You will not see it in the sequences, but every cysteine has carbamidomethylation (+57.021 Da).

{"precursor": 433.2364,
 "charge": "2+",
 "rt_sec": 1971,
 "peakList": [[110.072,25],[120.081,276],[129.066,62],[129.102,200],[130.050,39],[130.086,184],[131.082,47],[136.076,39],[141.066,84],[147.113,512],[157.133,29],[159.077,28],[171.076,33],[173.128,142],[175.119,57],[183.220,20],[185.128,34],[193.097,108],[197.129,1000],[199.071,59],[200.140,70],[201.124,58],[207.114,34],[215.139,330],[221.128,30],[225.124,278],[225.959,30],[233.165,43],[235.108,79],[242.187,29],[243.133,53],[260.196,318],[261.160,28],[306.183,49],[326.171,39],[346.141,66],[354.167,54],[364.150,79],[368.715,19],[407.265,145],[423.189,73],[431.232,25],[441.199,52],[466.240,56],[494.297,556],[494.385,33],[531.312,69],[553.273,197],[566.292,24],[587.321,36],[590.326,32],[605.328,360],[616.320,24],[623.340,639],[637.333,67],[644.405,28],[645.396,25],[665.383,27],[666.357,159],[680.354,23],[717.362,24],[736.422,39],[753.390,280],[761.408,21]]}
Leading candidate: ELESFLK
Chance of being right: 99%
Molecular formula: C40H64N8O13 | Theoretical neutral mass: 864.4593 Da | Precursor error: -1.2 ppm | Explained intensity: 57% | Backbone bonds with an ion: 6 of 6 | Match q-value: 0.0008 | Measured neutral mass: 864.458 Da
Matched peaks: F immonium 120.081, y1-H2O 129.102, y1-NH3 130.086, y1 147.113, internal SF-CO 207.114, a2 215.139, b2-H2O 225.124, internal FL-CO 233.165, internal SF 235.108, y2-H2O 242.187, b2 243.133, y2 260.196, internal FL 261.160, internal ESF-H2O 346.141, b3-H2O 354.167, internal ESF 364.150, y6^2 368.715, y3 407.265, b4-H2O 441.199, y4 494.297, y5-H2O 605.328, y5 623.340, y6 736.422

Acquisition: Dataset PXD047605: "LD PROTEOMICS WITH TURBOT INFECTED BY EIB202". Source organism: Scophthalmus maximus. Recorded for this sample: material: liver lipid droplets; time: 48 hours post-injection; treatment: PBS injection (control). Digestion enzyme: trypsin. The peptide ions were fragmented by HCD; the mass spectrometer was Q Exactive HF.